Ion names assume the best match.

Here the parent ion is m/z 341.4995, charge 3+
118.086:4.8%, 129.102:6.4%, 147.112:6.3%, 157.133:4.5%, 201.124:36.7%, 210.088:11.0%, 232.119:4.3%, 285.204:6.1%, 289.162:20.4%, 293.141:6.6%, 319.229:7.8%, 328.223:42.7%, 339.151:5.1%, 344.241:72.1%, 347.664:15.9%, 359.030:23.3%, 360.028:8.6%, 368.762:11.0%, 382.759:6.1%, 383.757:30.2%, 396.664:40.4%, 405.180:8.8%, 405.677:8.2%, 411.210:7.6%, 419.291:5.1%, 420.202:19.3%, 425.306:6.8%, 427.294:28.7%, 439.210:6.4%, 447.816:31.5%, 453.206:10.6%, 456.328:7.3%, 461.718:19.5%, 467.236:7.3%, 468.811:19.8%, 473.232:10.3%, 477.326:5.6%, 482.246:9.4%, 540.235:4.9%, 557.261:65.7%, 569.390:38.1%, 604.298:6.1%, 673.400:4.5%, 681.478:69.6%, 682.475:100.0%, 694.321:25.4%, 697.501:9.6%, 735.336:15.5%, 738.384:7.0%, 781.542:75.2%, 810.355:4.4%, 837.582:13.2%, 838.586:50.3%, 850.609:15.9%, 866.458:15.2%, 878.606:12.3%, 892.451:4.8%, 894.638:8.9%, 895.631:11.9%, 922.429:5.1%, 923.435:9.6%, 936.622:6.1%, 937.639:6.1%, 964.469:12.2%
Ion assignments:
118.09 y1
467.24 z4
604.30 z5
735.34 z6
540.24 b4
339.15 b5^2
396.66 b6^2
453.21 b7^2
289.16 c2
420.20 c3
557.26 c4
694.32 c5
347.66 c5^2
405.18 c6^2
922.43 c7
461.72 c7^2
892.45 z7+1
Peptide: DRMHHDIV
Probability correct: 99%
Other candidates: n/a
PTMs: none
Error: +0.3 ppm
Explained intensity: 24%
Bonds covered: 6 of 7
Protein: Neurogenic locus notch homolog protein 2 (NOTCH2, Q04721)
Protein positions: 2052-2059
Measured neutral mass: 1021.477 Da
Order not fixed by the main ion series: D1-R2

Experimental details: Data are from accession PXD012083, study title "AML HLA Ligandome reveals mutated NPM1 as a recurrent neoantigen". The sample was sourced from Homo sapiens. Cell lysis, HLA class I capture with W6/32 or HLA-DR capture with L243 on Protein A Sepharose, acetic acid elution, MWCO filtration, C18 StageTip desalting; nanoLC-MS/MS on in-house C18 columns, Orbitrap Elite (patients) or Fusion Lumos (cell lines). Sample conditions: clinical group: acute myeloid leukemia; extract: HLA-bound peptides (immunoprecipitation). No protease was added before measurement. Which fragmentation method? EThcD.